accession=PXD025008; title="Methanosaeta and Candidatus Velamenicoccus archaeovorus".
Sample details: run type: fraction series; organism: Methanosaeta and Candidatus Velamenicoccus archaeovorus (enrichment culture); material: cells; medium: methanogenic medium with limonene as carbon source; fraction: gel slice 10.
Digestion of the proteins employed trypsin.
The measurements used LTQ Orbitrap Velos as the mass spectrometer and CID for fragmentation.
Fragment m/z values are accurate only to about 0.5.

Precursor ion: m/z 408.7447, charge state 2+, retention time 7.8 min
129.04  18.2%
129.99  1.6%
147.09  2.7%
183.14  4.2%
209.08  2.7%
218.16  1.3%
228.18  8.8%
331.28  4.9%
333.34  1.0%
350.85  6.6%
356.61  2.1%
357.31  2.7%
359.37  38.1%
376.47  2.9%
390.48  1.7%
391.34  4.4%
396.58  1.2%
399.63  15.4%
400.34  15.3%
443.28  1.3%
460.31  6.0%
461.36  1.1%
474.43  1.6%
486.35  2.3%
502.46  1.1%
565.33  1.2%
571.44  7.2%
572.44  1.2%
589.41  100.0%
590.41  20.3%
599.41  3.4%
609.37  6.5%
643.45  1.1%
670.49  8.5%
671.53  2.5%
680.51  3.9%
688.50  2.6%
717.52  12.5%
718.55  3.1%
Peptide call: VKEELAK
Confidence in the match: 0.99
Modified residues: none; Error: -0.5 ppm; Matched intensity: 77%; Neutral mass: 815.475 Da; Order not shown by the fragments: none
Fragment annotation:
y1: 147.09
y3: 331.28
y4: 460.31
y5: 589.41
y6: 717.52
y6++: 359.37
b2: 228.18
b3: 357.31
b4: 486.35
b5: 599.41
b6: 670.49
y1-H2O: 129.04
precursor-H2O++: 399.63
y4 13C: 461.36
y5 13C: 590.41
b6 13C: 671.53
y6 13C: 718.55